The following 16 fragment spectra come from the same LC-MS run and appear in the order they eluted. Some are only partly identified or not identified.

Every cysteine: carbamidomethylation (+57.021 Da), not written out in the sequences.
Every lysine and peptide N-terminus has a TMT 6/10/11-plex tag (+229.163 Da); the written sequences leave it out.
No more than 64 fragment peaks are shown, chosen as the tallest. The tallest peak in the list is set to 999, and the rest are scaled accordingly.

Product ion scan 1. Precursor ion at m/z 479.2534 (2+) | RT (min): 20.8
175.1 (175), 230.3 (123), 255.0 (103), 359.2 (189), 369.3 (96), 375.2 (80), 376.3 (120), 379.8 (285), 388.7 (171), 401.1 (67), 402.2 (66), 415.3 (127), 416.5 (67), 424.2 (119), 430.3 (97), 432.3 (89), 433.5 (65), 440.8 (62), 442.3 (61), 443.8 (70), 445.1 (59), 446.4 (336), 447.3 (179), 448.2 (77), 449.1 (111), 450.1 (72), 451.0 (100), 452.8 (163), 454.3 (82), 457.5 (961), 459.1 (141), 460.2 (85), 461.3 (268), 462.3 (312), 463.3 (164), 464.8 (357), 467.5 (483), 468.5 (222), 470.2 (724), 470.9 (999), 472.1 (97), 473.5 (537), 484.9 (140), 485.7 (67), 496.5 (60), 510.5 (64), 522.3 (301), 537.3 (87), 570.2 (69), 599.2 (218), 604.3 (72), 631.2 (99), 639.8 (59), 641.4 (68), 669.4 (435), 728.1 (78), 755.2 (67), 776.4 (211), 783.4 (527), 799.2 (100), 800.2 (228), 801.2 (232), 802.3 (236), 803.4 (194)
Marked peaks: no ion series assigned
What it could be: unknown

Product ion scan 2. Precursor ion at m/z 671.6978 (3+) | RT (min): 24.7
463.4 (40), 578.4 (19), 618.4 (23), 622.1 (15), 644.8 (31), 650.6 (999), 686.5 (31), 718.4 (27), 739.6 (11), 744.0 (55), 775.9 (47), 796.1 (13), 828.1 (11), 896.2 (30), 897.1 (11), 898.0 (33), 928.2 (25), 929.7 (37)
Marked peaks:
463.4 → y2 +SK
718.4 → b8 2+
775.9 → b9 2+ +D
What it could be:
  EISM[Oxidation]QKEDDSK - 0.90
Precursor error: +0.6 ppm
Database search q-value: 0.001

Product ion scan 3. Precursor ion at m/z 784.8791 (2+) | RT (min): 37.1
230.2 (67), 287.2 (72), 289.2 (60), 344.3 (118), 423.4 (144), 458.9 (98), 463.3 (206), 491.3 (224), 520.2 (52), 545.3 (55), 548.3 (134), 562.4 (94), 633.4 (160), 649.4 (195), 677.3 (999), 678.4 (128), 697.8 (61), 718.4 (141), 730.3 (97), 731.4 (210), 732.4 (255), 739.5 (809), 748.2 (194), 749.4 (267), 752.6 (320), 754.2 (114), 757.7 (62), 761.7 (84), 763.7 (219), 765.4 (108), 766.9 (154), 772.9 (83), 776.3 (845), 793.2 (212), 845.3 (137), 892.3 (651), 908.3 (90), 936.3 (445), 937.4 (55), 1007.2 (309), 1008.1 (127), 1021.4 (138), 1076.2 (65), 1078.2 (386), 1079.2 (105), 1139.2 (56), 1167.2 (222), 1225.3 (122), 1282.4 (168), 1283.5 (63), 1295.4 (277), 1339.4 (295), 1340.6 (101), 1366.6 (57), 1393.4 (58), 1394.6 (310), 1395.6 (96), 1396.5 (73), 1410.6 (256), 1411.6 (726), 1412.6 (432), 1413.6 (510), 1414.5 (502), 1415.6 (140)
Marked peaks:
562.4 → y4
633.4 → y5 +A
793.2 → y6 +C
892.3 → y7 +V
1021.4 → y8 +E
1078.2 → y9 +G
1225.3 → y10 +F
1282.4 → y11 +G
287.2 → b1 +G
344.3 → b2 +G
491.3 → b3 +F
548.3 → b4 +G
677.3 → b5 +E
936.3 → b7 +VC
1007.2 → b8 +A
1167.2 → b9 +C
1295.4 → b10 +Q
1394.6 → b11 +V
545.3 → y4-NH3
463.3 → a3
520.2 → a4
908.3 → a7
1366.6 → a11
678.4 → b5 isotope
937.4 → b7 isotope
1008.1 → b8 isotope
1079.2 → y9 isotope
1283.5 → y11 isotope
1395.6 → b11 isotope
What it could be:
  GGFGEVCACQVR - 0.99
Precursor error: -0.1 ppm
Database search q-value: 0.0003

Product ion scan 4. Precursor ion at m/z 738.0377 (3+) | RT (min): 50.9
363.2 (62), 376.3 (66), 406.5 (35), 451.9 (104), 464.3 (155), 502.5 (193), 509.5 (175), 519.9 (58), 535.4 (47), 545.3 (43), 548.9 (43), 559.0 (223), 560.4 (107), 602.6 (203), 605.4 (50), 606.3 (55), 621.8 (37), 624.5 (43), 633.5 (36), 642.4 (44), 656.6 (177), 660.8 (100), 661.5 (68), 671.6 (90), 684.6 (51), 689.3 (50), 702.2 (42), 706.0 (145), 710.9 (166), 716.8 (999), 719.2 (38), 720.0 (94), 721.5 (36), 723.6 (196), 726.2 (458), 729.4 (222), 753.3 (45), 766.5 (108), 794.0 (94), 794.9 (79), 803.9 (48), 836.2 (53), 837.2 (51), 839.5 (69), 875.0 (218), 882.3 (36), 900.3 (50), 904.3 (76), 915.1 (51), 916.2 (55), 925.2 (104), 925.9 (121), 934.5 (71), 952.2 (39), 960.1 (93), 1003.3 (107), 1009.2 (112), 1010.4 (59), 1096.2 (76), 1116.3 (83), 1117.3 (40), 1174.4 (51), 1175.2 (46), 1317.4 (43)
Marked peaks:
363.2 → y3 +STR
464.3 → y4 +T
535.4 → y5 +A
606.3 → y6 +A
766.5 → y7 +C
1009.2 → y10 +GDA
548.9 → y11 2+ +S
605.4 → y12 2+ +I
545.3 → b3 +TLT
904.3 → b7
1003.3 → b8 +V
502.5 → b8 2+
559.0 → b9 2+ +I
602.6 → b10 2+ +S
723.6 → b13 2+ +GDA
803.9 → b14 2+ +C
839.5 → b15 2+ +A
875.0 → b16 2+ +A
925.9 → b17 2+ +T
960.1 → b18-H2O 2+
1010.4 → y10 isotope
What it could be:
  TLTSSGQVISGDACAATSTR - 0.90
Precursor error: -4.1 ppm
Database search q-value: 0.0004

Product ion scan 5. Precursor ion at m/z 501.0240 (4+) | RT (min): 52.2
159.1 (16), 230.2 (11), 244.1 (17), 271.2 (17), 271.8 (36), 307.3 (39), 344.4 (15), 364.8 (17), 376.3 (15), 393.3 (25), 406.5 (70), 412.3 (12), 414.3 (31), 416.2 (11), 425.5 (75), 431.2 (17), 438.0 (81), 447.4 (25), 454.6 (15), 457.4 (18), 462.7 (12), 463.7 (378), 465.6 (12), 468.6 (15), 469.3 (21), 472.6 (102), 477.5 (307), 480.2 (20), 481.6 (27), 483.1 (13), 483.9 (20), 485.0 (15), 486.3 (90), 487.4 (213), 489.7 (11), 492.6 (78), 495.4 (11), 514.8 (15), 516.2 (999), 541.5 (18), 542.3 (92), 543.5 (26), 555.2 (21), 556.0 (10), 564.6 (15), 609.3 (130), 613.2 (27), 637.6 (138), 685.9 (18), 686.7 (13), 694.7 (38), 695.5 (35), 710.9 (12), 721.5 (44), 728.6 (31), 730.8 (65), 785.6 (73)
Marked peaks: no ion series assigned
What it could be: no peptide assigned

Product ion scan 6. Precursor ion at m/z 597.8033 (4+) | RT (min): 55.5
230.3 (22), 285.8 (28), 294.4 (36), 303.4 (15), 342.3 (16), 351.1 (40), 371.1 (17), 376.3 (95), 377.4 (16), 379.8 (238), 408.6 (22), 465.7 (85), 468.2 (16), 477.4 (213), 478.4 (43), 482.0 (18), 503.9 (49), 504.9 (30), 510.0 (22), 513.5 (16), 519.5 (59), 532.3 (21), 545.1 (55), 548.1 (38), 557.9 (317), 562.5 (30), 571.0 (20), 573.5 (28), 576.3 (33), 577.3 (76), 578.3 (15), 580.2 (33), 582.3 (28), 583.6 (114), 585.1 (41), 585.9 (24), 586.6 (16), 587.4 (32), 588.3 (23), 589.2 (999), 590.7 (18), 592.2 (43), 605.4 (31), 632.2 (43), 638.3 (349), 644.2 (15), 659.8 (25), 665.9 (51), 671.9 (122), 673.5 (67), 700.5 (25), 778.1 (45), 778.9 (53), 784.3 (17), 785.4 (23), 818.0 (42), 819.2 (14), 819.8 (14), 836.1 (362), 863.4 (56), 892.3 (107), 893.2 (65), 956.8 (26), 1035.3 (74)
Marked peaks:
376.3 → y1 +K
477.4 → y2 +T
605.4 → y3 +Q
580.2 → y8 2+
863.4 → b5
673.5 → b9 2+
836.1 → b12 2+ +PID
557.9 → b12 3+
892.3 → b13 2+ +L
638.3 → b14 3+ +Q
587.4 → y3-H2O
700.5 → y4-H2O
379.8 → b4-H2O 2+
478.4 → y2 isotope
What it could be:
  FHM[Oxidation]DSETHDPIDLQTK - 0.99
Precursor error: +0.3 ppm
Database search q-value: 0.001

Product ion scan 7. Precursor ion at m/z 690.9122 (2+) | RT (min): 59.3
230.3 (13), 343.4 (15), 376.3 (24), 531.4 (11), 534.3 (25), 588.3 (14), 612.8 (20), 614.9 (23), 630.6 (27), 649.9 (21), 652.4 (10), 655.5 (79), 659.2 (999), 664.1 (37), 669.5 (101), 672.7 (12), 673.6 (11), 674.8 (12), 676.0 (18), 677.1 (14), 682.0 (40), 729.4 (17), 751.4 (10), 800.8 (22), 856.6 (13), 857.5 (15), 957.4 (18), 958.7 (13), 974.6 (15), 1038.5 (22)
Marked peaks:
376.3 → y1 +K
1038.5 → y7
630.6 → b4
682.0 → prec-H2O 2+
What it could be:
  LTSVVM[Oxidation]EK - 0.90
Precursor error: -0.1 ppm
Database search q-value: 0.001

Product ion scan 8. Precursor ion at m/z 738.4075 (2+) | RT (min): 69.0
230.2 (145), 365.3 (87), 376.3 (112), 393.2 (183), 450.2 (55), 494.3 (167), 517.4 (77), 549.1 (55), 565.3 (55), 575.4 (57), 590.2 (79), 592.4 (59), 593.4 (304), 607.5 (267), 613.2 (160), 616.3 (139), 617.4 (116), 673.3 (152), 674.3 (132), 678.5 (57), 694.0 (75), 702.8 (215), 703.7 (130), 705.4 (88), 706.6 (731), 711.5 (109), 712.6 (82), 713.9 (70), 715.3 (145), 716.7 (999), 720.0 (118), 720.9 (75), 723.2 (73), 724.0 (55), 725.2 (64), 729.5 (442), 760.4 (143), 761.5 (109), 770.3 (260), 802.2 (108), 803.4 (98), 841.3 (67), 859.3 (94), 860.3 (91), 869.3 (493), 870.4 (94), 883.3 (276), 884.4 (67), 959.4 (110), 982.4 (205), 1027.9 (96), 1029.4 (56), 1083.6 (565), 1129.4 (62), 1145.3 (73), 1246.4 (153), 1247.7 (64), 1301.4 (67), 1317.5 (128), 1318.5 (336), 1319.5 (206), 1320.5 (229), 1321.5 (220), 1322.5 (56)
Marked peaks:
607.5 → y5
770.3 → y6 +Y
883.3 → y7 +I
982.4 → y8 +V
1083.6 → y9 +T
393.2 → b1 +Y
494.3 → b2 +T
593.4 → b3 +V
706.6 → b4 +I
869.3 → b5 +Y
1129.4 → b7 +PY
590.2 → y5-NH3
575.4 → b3-H2O
365.3 → a1
565.3 → a3
678.5 → a4
729.5 → prec-H2O 2+
870.4 → b5 isotope
884.4 → y7 isotope
What it could be:
  YTVIYPYTAR - 0.99
Precursor error: -1.3 ppm
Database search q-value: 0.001

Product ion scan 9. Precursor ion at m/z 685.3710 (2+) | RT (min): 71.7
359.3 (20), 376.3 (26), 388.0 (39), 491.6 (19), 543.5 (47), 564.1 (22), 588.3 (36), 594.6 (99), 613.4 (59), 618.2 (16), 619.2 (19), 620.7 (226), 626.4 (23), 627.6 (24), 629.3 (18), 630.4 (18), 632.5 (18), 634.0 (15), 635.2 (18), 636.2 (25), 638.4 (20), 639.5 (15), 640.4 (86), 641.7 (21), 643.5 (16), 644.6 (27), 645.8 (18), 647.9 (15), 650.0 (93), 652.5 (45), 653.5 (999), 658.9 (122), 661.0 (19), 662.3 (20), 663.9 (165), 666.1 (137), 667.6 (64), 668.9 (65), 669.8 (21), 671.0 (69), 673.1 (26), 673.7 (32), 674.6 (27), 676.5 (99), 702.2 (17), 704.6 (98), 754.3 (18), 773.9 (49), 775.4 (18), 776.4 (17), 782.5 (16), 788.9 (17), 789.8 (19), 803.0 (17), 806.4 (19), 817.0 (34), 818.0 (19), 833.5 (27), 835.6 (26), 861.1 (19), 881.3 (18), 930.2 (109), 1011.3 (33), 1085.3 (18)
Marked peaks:
666.1 → y5
What it could be:
  VM[Oxidation]LDLQSYR - 0.85
Precursor error: +0.0 ppm
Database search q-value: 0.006

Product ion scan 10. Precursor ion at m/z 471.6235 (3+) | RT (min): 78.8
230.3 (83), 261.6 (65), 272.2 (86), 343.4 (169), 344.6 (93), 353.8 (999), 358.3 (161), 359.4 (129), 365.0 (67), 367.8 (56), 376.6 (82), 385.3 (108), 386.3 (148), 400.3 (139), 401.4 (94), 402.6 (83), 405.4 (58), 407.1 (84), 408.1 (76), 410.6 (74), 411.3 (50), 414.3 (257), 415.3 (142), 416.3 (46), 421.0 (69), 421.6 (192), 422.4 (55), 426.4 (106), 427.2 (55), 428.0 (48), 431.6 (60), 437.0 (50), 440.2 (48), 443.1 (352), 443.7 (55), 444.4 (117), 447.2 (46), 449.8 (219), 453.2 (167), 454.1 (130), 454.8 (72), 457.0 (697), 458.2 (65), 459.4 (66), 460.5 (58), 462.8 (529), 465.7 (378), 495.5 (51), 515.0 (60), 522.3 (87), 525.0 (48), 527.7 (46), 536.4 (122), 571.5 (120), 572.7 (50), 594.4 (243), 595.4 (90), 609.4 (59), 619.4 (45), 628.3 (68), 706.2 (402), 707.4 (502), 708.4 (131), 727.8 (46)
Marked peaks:
272.2 → y2 +PR
385.3 → y3 +L
522.3 → y4 +H
609.4 → y5 +S
706.2 → y6 +P
353.8 → y6 2+
343.4 → b1 +L
440.2 → b2 +P
594.4 → b4 +PG
707.4 → b5 +L
515.0 → b8 2+ +PSH
571.5 → b9 2+ +L
465.7 → prec-H2O 3+
595.4 → b4 isotope
708.4 → b5 isotope
What it could be:
  LPPGLPSHLPR - 0.99
Precursor error: -1.1 ppm
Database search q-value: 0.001

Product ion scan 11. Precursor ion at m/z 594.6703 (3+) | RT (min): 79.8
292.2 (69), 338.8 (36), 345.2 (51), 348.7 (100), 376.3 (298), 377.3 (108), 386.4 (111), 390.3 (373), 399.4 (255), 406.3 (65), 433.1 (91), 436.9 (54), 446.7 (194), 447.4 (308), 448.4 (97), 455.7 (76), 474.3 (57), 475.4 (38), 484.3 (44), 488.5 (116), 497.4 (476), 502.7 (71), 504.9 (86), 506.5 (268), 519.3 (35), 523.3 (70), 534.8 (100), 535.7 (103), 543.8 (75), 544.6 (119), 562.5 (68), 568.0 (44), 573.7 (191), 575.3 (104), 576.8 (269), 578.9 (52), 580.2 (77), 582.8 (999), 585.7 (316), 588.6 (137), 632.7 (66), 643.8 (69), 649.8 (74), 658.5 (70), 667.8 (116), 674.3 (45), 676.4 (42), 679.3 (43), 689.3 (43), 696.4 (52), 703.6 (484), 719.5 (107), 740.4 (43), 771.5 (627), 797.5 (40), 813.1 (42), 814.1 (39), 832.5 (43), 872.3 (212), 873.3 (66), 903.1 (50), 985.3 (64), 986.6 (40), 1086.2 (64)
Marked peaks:
573.7 → y5
771.5 → y7 +PT
386.4 → y7 2+
436.9 → y8 2+ +T
719.5 → y13 2+
345.2 → b1 +D
348.7 → b4 2+ +THL
797.5 → b5 +T
399.4 → b5 2+
506.5 → b7 2+ +IT
497.4 → b7-H2O 2+
446.7 → y12 3+ or b2
What it could be:
  DTHLTITPTVLGER - 0.99
Precursor error: +0.3 ppm
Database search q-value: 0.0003

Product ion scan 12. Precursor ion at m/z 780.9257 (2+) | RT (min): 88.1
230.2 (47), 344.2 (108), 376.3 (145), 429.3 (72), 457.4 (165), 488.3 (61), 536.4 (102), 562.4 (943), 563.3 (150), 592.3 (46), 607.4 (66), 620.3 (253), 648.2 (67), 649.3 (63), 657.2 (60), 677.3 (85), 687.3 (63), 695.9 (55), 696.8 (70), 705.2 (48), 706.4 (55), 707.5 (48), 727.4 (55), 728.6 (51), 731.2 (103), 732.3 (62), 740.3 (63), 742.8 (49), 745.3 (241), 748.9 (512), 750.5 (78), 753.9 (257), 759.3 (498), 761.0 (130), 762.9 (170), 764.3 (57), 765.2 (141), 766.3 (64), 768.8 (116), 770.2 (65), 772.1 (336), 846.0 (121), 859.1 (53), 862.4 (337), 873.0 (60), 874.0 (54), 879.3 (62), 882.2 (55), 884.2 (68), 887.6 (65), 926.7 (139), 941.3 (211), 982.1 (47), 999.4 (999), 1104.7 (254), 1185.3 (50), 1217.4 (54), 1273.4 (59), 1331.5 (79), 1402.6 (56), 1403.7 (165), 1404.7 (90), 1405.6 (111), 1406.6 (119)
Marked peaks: no ion series assigned
What it could be: no peptide assigned

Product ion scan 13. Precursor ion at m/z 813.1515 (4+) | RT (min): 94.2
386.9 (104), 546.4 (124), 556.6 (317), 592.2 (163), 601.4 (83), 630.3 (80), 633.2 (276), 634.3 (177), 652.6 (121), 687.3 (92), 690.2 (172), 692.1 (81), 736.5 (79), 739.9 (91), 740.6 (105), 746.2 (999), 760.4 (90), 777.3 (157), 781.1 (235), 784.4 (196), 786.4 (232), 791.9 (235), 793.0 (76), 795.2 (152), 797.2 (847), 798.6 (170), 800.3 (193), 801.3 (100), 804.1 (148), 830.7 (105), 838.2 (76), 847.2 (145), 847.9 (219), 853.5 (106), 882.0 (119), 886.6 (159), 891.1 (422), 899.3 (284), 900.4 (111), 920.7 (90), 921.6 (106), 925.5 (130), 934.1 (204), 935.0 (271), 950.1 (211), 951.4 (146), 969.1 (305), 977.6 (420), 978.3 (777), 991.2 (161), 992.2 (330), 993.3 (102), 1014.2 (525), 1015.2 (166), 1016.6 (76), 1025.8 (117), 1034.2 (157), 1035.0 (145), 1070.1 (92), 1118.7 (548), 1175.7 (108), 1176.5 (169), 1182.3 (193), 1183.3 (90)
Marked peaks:
630.3 → y5
934.1 → y17 2+
978.3 → y18 2+ +S
1034.2 → y19 2+ +I
1070.1 → y20 2+ +A
1118.7 → y21 2+ +P
746.2 → y21 3+
687.3 → b3 +YM[Oxidation]M[Oxidation]
800.3 → b4 +I
899.3 → b5 +V
1014.2 → b6 +D
1182.3 → b8 +PA
838.2 → y15-H2O 2+
891.1 → y16 2+ or b15 2+
801.3 → b4 isotope
900.4 → b5 isotope
1015.2 → b6 isotope
1183.3 → b8 isotope
What it could be:
  YM[Oxidation]M[Oxidation]IVDPAISSSGPAGSYRPYDEGLRR - 0.99
Precursor error: -0.9 ppm
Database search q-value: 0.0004

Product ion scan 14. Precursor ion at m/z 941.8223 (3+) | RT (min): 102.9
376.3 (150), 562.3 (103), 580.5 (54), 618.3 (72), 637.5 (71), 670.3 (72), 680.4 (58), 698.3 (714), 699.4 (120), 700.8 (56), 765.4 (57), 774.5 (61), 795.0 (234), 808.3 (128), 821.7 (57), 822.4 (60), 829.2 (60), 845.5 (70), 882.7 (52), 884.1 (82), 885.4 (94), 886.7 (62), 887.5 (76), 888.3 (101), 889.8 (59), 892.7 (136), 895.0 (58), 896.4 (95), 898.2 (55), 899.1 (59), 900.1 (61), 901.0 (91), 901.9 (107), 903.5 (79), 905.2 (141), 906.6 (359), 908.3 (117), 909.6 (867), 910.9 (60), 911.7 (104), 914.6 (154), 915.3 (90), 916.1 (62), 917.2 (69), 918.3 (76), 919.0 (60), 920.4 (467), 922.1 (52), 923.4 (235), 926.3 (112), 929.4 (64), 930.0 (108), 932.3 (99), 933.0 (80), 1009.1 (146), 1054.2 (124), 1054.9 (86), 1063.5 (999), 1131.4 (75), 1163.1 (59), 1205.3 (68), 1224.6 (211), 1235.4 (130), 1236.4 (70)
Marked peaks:
376.3 → y1 +K
562.3 → y2 +W
808.3 → y4 +DM
795.0 → y11 2+
845.5 → y12 2+ +T
1063.5 → y16 2+
698.3 → b5
1235.4 → b10
895.0 → b15 2+
1224.6 → b20 2+
680.4 → b5-H2O
699.4 → b5 isotope
1236.4 → b10 isotope
What it could be:
  NAPSVPPQNTPQEAQQVDMWK - 0.99
Precursor error: +0.8 ppm
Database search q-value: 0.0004

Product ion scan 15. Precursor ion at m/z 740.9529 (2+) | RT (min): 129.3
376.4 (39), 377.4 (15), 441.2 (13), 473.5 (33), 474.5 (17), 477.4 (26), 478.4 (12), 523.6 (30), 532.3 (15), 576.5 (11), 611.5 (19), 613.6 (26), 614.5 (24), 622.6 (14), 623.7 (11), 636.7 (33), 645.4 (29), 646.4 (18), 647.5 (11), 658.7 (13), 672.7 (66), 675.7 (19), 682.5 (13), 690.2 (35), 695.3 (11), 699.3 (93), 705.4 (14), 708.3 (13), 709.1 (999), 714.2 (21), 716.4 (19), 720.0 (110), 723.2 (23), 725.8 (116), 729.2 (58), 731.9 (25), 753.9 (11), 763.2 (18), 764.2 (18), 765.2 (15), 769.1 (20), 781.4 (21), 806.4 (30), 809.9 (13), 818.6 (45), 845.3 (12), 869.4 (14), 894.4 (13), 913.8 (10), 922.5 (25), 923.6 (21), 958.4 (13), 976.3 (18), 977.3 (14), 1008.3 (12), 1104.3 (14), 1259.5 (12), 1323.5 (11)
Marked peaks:
376.4 → y1 +K
523.6 → y2 +F
636.7 → y3 +L
477.4 → a3
What it could be:
  M[Oxidation]GAGIAVLFK - 0.90
Precursor error: +1.6 ppm
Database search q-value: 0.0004

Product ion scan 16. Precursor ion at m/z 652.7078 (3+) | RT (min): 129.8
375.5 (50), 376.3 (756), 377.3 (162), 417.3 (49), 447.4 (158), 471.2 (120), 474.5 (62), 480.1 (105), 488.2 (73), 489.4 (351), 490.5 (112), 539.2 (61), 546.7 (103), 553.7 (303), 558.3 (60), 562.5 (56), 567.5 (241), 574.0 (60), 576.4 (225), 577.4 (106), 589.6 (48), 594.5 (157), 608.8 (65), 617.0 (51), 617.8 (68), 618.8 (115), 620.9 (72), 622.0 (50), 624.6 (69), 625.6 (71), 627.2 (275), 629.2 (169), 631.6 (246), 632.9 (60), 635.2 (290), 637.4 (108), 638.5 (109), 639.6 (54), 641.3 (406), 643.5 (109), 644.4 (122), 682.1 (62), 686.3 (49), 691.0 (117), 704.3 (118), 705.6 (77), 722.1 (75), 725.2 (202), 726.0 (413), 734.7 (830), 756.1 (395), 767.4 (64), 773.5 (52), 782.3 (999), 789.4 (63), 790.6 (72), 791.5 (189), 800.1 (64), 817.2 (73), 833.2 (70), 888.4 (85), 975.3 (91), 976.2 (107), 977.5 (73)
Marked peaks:
376.3 → y1 +K
489.4 → y2 +I
576.4 → y3 +S
704.3 → y4 +Q
562.5 → b9 2+
627.2 → b10 2+ +E
691.0 → b11 2+ +Q
734.7 → b12 2+ +S
377.3 → y1 isotope
490.5 → y2 isotope
577.4 → y3 isotope
What it could be:
  LLSSSASTFEQSIK - 0.90
Precursor error: +1.8 ppm
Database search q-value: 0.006

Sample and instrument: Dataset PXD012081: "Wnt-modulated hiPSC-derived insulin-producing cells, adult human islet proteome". Species: Homo sapiens. Recorded for this sample: run type: fraction series; material: hiPSC-derived pancreatic endocrine cells and adult pancreatic islets (mixed in TMT pool); extract: basic pH reversed-phase peptide fraction. Cleaved with trypsin. Peptides were fragmented with CID and the spectra were recorded on Orbitrap Fusion. Fragment m/z values are accurate only to about 0.5.